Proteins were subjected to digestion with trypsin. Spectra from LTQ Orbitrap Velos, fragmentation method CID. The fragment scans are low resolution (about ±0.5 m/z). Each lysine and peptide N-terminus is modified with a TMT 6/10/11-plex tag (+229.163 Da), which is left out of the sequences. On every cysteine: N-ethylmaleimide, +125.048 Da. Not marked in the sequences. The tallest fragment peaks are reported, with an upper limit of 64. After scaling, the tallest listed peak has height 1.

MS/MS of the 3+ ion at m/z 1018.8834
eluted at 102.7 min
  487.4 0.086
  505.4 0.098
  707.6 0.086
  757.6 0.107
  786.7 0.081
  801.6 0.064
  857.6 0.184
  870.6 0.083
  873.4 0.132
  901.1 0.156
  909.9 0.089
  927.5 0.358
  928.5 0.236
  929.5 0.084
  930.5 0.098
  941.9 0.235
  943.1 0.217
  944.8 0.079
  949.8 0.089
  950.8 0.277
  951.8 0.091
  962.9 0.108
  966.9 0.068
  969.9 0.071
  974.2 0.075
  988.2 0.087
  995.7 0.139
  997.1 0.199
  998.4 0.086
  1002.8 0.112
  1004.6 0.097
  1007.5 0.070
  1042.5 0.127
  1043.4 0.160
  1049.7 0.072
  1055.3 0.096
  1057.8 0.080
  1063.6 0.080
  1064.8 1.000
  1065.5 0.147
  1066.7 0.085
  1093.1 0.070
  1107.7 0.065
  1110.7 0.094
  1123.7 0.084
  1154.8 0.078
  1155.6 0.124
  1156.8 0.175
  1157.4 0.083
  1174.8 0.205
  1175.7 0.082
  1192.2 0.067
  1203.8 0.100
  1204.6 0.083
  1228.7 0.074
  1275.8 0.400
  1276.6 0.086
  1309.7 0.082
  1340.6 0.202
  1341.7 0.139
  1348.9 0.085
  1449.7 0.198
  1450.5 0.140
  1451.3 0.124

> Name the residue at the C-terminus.
It is lysine (K).

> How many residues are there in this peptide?
Its length is 21 residues.

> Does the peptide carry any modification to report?
None.

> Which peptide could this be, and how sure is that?
EQLAEELNKAESVIDGYSDEK (very high)

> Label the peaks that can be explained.
505.4	y2
927.5	y6
1042.5	y7
1155.6	y8
1063.6	y15++
1348.9	y20++
1156.8	b8
757.6	b9++
857.6	b11++
901.1	b12++
950.8	b13++
1064.8	b15++
1093.1	b16++
1174.8	b17++
1275.8	b19++
487.4	b2 or y2-H2O
928.5	y6 isotope

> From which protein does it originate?
A-kinase anchor protein 9 (Akap9, Q70FJ1), residues 1871 to 1891.